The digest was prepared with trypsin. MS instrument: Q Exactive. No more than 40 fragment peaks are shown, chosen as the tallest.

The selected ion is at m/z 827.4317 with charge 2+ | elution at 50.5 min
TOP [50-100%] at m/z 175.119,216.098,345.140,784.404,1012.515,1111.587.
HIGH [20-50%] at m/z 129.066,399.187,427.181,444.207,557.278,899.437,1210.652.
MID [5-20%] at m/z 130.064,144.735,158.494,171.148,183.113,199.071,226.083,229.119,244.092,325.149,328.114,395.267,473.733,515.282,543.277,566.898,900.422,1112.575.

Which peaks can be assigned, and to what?
m/z 175.12: y1
m/z 557.28: y5
m/z 784.40: y7
m/z 899.44: y8
m/z 1012.52: y9
m/z 1111.59: y10
m/z 1210.65: y11
m/z 216.10: b2
m/z 345.14: b3
m/z 444.21: b4
m/z 543.28: b5
m/z 199.07: b2-NH3
m/z 328.11: b3-NH3
m/z 427.18: b4-NH3
m/z 515.28: a5
m/z 226.08: internal NE-H2O
m/z 229.12: internal EV
m/z 244.09: internal NE

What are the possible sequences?
TNEVVVLDNLSTGHR - firm, 99%

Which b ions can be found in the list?
b2, b3, b4 and b5.

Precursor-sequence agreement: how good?
That is an error of +0.4 ppm, since the calculated m/z is 827.4314.